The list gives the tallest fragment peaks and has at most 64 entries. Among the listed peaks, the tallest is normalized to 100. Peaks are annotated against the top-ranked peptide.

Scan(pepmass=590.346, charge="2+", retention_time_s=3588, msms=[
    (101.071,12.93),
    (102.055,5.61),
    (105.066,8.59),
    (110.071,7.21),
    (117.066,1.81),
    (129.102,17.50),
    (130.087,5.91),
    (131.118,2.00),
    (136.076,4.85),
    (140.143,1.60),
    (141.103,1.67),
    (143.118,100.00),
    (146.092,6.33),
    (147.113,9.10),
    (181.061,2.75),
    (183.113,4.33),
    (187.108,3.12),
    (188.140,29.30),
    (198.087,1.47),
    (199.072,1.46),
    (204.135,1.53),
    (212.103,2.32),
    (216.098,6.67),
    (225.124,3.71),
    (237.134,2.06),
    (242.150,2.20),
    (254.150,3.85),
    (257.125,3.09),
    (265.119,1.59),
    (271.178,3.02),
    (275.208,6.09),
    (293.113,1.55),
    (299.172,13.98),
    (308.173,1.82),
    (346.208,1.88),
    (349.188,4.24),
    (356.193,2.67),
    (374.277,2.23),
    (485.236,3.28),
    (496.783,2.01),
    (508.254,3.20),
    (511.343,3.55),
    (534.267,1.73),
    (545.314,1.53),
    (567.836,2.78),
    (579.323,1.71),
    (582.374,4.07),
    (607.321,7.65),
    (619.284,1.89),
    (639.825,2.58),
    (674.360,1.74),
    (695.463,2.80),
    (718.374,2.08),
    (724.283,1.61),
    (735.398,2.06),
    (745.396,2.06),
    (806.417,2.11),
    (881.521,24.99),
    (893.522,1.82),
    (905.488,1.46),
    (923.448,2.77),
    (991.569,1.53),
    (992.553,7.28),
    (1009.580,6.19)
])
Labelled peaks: y1 +K at 147.113 | y2 +K at 275.208 | y3 +V at 374.277 | y5 +AH at 582.374 | y6 +I at 695.463 | y8 +GE at 881.521 | y9 +Q at 1009.580 | b2 +[Carbamidomethyl]-LQ at 299.172 | b3 +G at 356.193 | b4 +E at 485.236 | b7 +IAH at 806.417 | b8 +V at 905.488 | y1-18 at 129.102 | y1-17 at 130.087 | y9-18 at 991.569 | y9-17 at 992.553 | y9-17^2 at 496.783 | a1 at 143.118 | a2 at 271.178 | internal-HV at 237.134 | internal-AHV at 308.173 | imm Q at 101.071 | imm E at 102.055 | imm H at 110.071
Peptide call: [Carbamidomethyl]-LQGEIAHVKK
Chance of being right: 0.85
Runners-up: something else (0.15)
Modified residues: carbamidomethylation on the N-terminus | Chemical formula: C52H90N16O15 | Theoretical neutral mass: 1178.6772 Da | Matched intensity: 63% | Species: Homo sapiens

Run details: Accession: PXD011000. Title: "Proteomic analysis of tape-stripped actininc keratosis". The sample was obtained from Homo sapiens. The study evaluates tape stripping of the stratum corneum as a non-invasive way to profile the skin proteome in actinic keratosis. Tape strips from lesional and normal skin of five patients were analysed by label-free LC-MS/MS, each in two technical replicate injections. Tape-stripped stratum corneum; RapiGest extraction with sonication and heating, TCEP reduction, iodoacetamide alkylation, trypsin digestion, Oasis HLB desalting; label-free LC-MS/MS on Q Exactive. Experimental condition: material: skin stratum corneum (tape strip); clinical group: normal skin. Protease used: trypsin. MS2 spectra: HCD, acquired on Q Exactive.